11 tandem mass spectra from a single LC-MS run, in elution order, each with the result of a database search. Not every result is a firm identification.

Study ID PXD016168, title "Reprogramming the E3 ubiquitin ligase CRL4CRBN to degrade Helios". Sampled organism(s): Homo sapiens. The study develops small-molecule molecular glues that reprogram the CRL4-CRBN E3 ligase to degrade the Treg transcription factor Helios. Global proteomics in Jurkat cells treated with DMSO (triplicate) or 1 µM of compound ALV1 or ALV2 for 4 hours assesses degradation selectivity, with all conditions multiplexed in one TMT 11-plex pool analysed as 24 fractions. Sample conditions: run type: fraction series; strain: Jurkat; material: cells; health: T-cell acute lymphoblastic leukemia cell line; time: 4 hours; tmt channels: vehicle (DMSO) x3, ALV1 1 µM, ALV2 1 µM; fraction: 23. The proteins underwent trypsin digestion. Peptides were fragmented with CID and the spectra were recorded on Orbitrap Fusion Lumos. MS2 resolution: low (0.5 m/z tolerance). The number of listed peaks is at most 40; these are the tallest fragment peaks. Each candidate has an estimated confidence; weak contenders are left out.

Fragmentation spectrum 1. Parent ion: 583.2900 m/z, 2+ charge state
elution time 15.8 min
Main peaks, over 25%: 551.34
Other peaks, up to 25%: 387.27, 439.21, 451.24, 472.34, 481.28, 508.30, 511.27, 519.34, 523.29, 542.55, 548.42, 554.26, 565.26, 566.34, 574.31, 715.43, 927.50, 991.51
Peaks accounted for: {"y(3)+": 451.24, "b(2)+": 472.34, "b(4)+": 715.43, "b(6)+": 991.51, "prec-H2O++": 574.31}
Candidates, best first:
1) (tmt)-LEQDM(ox)ER, about even
2) (tmt)-LQEDEM(ox)R, less likely
More than one sequence is compatible with the scan.

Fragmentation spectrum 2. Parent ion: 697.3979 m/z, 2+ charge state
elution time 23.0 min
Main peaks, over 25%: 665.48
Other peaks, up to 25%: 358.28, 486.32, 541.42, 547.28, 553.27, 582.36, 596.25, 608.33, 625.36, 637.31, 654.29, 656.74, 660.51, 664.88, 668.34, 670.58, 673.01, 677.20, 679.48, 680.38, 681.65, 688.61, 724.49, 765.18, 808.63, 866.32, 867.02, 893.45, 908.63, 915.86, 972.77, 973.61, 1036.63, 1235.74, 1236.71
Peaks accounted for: {"y(3)+": 637.31, "b(4)+": 670.58, "prec-H2O++": 688.61}
Candidates, best first:
1) (tmt)-QQALSNM(ox)K(tmt), highly likely

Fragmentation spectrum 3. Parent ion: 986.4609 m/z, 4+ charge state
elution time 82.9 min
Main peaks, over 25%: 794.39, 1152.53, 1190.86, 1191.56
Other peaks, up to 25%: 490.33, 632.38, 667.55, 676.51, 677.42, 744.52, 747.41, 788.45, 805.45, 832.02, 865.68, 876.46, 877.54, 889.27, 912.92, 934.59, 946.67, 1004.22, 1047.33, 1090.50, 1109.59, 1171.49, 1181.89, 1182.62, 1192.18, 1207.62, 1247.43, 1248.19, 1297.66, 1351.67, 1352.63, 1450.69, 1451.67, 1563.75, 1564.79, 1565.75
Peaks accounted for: {"y(3)+": 490.33, "y(6)+": 805.45, "y(7)+": 934.59, "y(12)++": 744.52, "y(21)++": 1190.86, "y(21)+++": 794.39, "y(22)++": 1247.43, "y(22)+++": 832.02, "y(25)+++": 912.92, "b(4)+": 632.38, "b(5)+": 747.41, "b(6)+": 876.46, "b(9)+": 1207.62, "b(11)+": 1351.67, "b(12)+": 1450.69, "b(13)+": 1563.75, "y(6)-NH3+": 788.45, "y(5)+ or b(11)++": 676.51, "b(6)+ isotope": 877.54, "b(11)+ isotope": 1352.63, "b(12)+ isotope": 1451.67, "b(13)+ isotope": 1564.79}
Candidates, best first:
1) (tmt)-SALMDESEDSGVIPGSHSENALHASEEEEGEGGK(tmt), highly likely

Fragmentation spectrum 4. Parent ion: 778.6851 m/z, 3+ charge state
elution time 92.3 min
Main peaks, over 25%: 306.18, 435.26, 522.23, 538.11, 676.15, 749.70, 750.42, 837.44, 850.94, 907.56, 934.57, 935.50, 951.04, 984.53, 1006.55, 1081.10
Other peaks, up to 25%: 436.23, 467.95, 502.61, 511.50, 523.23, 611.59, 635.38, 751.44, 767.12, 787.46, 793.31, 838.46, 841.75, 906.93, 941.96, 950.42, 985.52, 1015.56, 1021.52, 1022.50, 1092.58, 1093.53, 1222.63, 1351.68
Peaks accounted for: {"y(2)+": 306.18, "y(3)+": 435.26, "y(4)+": 522.23, "y(5)+": 635.38, "y(6)+": 750.42, "y(7)+": 837.44, "y(8)+": 984.53, "b(5)+": 787.46, "b(6)+": 934.57, "b(6)++": 467.95, "b(7)+": 1021.52, "b(7)++": 511.50, "b(8)+": 1092.58, "b(9)++": 611.59, "b(10)++": 676.15, "b(11)++": 749.70, "b(12)++": 793.31, "b(14)++": 906.93, "b(15)++": 950.42, "y(3)+ isotope": 436.23, "y(4)+ isotope": 523.23, "y(6)+ isotope": 751.44, "y(7)+ isotope": 838.46, "b(6)+ isotope": 935.50, "y(8)+ isotope": 985.52, "b(7)+ isotope": 1022.50, "b(8)+ isotope": 1093.53}
Candidates, best first:
1) (tmt)-EGEQNFSAEEFSDISEMR, almost certain

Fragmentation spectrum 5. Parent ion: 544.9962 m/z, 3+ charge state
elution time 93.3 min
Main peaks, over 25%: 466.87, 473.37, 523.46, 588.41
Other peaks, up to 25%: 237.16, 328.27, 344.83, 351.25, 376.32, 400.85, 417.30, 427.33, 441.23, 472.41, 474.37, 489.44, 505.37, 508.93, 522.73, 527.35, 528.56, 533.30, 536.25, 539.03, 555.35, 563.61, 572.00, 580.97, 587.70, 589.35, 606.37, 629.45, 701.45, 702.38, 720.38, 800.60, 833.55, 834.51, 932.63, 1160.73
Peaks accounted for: {"y(1)+": 376.32, "y(2)+": 473.37, "y(2)++": 237.16, "y(3)+": 588.41, "y(4)+": 701.45, "y(4)++": 351.25, "y(5)++": 400.85, "b(4)+": 606.37, "b(6)+": 720.38, "b(7)+": 833.55, "b(7)++": 417.30, "b(8)+": 932.63, "b(8)++": 466.87, "b(9)++": 523.46, "b(10)+": 1160.73, "b(10)++": 580.97, "b(11)++": 629.45, "y(2)+ isotope": 474.37, "y(3)+ isotope": 589.35, "b(7)+ isotope": 834.51}
Candidates, best first:
1) (tmt)-AAYAGGLVLDPK(tmt), almost certain

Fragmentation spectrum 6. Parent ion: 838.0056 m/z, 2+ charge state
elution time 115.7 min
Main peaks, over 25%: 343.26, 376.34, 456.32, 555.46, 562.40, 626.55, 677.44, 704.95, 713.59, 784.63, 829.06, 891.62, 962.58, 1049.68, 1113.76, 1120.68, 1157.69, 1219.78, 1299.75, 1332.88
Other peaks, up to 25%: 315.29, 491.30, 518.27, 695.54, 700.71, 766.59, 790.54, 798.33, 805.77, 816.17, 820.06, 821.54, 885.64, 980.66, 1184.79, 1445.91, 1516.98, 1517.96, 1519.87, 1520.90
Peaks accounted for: {"y(1)+": 376.34, "y(2)+": 491.30, "y(3)+": 562.40, "y(4)+": 677.44, "y(5)+": 790.54, "y(6)+": 891.62, "y(7)+": 962.58, "y(8)+": 1049.68, "y(9)+": 1120.68, "y(10)+": 1219.78, "y(11)+": 1332.88, "b(1)+": 343.26, "b(2)+": 456.32, "b(3)+": 555.46, "b(4)+": 626.55, "b(5)+": 713.59, "b(6)+": 784.63, "b(7)+": 885.64, "b(9)+": 1113.76, "b(10)+": 1184.79, "b(11)+": 1299.75, "b(5)-H2O+": 695.54, "b(6)-H2O+": 766.59, "b(8)-H2O+": 980.66, "a(1)+": 315.29, "prec-H2O++": 829.06}
Candidates, best first:
1) (tmt)-LIVASATLDADK(tmt), almost certain

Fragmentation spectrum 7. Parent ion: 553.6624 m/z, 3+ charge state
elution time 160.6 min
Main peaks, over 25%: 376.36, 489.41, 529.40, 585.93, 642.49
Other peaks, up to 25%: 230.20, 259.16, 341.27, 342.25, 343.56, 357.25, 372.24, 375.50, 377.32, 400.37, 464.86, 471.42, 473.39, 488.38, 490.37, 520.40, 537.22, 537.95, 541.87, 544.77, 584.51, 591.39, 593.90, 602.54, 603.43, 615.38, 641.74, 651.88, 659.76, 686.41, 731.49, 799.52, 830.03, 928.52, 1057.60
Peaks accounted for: {"y(1)+": 376.36, "y(2)+": 489.41, "y(3)+": 602.54, "y(4)+": 731.49, "b(4)+": 615.38, "b(5)+": 686.41, "b(6)+": 799.52, "b(6)++": 400.37, "b(7)+": 928.52, "b(7)++": 464.86, "b(8)+": 1057.60, "b(8)++": 529.40, "b(9)++": 585.93, "b(10)++": 642.49, "y(2)-H2O+": 471.42, "y(1)+ isotope": 377.32, "y(2)+ isotope": 490.37, "y(3)+ isotope": 603.43}
Candidates, best first:
1) (tmt)-ENAAALEELLK(tmt), almost certain

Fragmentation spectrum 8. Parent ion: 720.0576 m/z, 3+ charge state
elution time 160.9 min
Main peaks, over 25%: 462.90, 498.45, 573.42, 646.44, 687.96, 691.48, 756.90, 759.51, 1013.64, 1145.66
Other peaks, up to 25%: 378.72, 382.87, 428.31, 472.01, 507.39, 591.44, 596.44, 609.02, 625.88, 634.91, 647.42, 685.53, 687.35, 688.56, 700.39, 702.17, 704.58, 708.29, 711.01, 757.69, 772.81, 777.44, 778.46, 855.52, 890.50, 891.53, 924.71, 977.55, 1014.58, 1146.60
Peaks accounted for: {"y(6)+": 646.44, "y(7)+": 759.51, "y(8)+": 890.50, "y(9)+": 977.55, "y(11)+": 1145.66, "y(11)++": 573.42, "y(12)++": 609.02, "y(14)++": 702.17, "b(4)+": 596.44, "b(5)++": 378.72, "b(6)+": 855.52, "b(6)++": 428.31, "b(7)++": 472.01, "b(8)+": 1013.64, "b(8)++": 507.39, "b(10)++": 591.44, "b(11)++": 634.91, "b(12)++": 700.39, "b(13)++": 756.90, "b(7)-H2O+": 924.71, "b(11)-H2O++": 625.88, "b(12)-H2O++": 691.48, "y(6)+ isotope": 647.42, "y(8)+ isotope": 891.53, "b(8)+ isotope": 1014.58, "y(11)+ isotope": 1146.60}
Candidates, best first:
1) (tmt)-LGPVC(cam)VSAPASMLPVTSSR, almost certain

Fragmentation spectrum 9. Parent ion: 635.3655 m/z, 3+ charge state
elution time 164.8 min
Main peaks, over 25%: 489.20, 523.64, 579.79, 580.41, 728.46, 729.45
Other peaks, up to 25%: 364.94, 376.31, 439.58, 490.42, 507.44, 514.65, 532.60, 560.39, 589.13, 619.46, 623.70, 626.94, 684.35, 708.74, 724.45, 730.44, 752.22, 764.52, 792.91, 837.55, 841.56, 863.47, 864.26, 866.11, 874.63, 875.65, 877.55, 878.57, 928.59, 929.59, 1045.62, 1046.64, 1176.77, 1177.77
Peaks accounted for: {"y(5)+": 489.20, "y(6)+": 560.39, "y(8)+": 728.46, "y(8)++": 364.94, "y(9)+": 841.56, "y(10)+": 928.59, "b(5)+": 764.52, "b(6)+": 877.55, "b(6)++": 439.58, "b(8)++": 532.60, "b(9)+": 1176.77, "b(9)++": 589.13, "b(8)-H2O+": 1045.62, "b(8)-NH3+": 1046.64, "b(8)-H2O++": 523.64, "b(9)-H2O++": 579.79}
Candidates, best first:
1) (tmt)-NSYLGLVSLPAASVAGR, highly likely

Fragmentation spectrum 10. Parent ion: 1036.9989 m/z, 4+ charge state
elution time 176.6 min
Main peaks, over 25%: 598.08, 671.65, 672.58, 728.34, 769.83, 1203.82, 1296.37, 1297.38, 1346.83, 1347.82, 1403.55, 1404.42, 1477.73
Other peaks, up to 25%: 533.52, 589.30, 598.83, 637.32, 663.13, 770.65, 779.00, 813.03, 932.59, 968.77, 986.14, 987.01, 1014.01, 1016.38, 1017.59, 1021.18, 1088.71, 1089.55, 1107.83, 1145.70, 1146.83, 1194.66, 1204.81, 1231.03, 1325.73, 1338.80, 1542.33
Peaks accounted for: {"y(19)++": 1145.70, "y(28)+++": 1146.83, "b(4)+": 637.32, "b(8)++": 533.52, "b(9)+": 1194.66, "b(9)++": 598.08, "b(10)++": 671.65, "b(11)++": 728.34, "b(15)++": 986.14}
Candidates, best first:
1) (tmt)-AQAHAENNEFITWNDIQAC(cam)VDHVNLVVQEEHER, highly likely

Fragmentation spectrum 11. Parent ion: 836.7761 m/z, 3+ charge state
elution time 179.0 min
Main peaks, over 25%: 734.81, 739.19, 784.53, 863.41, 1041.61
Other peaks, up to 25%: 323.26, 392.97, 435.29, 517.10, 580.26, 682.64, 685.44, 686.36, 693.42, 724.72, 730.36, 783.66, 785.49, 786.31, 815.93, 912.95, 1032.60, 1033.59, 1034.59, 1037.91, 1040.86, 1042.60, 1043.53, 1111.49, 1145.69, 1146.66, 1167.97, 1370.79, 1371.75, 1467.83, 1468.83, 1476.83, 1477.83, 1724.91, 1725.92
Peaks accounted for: {"y(3)+": 435.29, "y(8)+": 1032.60, "y(8)++": 517.10, "y(9)+": 1145.69, "y(11)+": 1370.79, "y(12)+": 1467.83, "y(12)++": 734.81, "y(14)+": 1724.91, "y(14)++": 863.41, "y(15)++": 912.95, "b(4)+": 685.44, "b(5)+": 784.53, "b(5)++": 392.97, "b(7)+": 1041.61, "b(11)+": 1476.83, "b(11)++": 739.19, "b(16)++": 1037.91, "b(18)++": 1167.97, "b(4)+ isotope": 686.36, "b(5)+ isotope": 785.49, "b(7)+ isotope": 1042.60, "b(11)+ isotope": 1477.83}
Candidates, best first:
1) (tmt)-QQAQVPC(cam)PPQLPEEELFLR, highly likely